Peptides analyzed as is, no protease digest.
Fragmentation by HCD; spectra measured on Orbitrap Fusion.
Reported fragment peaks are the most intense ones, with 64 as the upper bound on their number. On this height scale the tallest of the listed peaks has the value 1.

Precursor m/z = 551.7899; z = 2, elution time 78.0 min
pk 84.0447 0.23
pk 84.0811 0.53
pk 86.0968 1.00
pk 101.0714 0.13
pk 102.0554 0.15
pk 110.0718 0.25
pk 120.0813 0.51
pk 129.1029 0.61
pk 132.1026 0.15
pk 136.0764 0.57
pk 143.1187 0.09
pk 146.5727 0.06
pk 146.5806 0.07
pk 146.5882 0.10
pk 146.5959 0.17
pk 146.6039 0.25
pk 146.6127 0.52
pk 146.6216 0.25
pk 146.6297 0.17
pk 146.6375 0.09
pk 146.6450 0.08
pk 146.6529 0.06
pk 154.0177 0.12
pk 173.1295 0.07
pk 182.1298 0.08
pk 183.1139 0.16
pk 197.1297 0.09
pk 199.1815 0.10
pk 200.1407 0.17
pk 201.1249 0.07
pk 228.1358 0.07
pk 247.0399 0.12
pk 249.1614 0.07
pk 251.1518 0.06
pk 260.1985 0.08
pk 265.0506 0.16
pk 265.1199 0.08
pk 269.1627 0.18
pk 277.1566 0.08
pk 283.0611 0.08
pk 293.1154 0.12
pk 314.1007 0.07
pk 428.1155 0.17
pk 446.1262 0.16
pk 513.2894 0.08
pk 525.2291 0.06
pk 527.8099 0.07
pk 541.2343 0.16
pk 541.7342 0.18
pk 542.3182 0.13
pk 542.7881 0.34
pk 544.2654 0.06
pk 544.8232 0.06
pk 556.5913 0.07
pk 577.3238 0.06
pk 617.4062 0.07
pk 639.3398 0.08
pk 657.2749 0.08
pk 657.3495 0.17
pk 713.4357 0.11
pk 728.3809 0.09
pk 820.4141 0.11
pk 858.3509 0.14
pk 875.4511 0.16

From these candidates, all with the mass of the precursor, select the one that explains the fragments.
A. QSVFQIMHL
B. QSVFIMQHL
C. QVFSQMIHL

C, sequence QVFSQMIHL. How many b and y ions match? 3 for A, 2 for B and 6 for C.

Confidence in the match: 0.98
Ion assignments: 132.10 -> y1, 269.16 -> y2, 513.29 -> y4, 728.38 -> y6, 875.45 -> y7, 228.14 -> b2, 251.15 -> y2-H2O, 101.07 -> a1, 200.14 -> a2, 542.79 -> precursor-H2O++, 84.04 -> Q-NH3 immonium, 86.10 -> L/I immonium, 110.07 -> H immonium, 120.08 -> F immonium